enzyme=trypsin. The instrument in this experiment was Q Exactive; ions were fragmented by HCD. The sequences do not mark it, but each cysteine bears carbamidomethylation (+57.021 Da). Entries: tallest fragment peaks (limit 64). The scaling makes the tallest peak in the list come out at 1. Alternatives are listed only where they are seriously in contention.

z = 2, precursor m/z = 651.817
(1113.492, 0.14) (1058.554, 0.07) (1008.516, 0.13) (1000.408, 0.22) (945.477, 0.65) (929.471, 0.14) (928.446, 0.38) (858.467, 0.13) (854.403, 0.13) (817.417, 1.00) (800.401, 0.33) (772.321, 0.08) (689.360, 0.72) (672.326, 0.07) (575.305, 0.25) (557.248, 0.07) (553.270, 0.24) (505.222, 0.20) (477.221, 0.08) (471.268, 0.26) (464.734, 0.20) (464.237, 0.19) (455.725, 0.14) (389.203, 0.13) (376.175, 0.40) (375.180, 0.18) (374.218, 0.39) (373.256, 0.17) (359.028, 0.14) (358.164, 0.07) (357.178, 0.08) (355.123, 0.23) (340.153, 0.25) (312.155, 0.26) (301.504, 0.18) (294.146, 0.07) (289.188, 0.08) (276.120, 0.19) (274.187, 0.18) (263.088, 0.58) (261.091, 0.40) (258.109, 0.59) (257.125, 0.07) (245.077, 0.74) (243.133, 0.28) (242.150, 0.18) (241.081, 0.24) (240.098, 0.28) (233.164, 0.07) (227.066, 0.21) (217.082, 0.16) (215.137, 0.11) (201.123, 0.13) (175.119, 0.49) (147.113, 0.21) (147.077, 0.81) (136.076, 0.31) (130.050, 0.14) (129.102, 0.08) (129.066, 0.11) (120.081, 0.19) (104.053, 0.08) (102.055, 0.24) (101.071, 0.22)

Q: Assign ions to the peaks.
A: 817.417 y7 | 245.077 b2 | 689.360 y6 | 945.477 y8 | 175.119 y1 | 928.446 y8-NH3 | 800.401 y7-NH3 | 340.153 b3-H2O | 102.055 a1 | 101.071 imm Q | 227.066 b2-H2O | 464.734 y8-NH3 2+ | 464.237 y8-H2O 2+ | 274.187 y2 | 242.150 int(IQ) | 373.256 y3 | 217.082 a2 | 357.178 int(DIQ) | 257.125 int(QQ) | 672.326 y6-NH3 | 358.164 b3 | 1058.554 y9

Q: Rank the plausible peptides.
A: EDIQQNSDVVR (confident)

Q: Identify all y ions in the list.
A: y1, y2, y3, y6, y7, y8 and y9.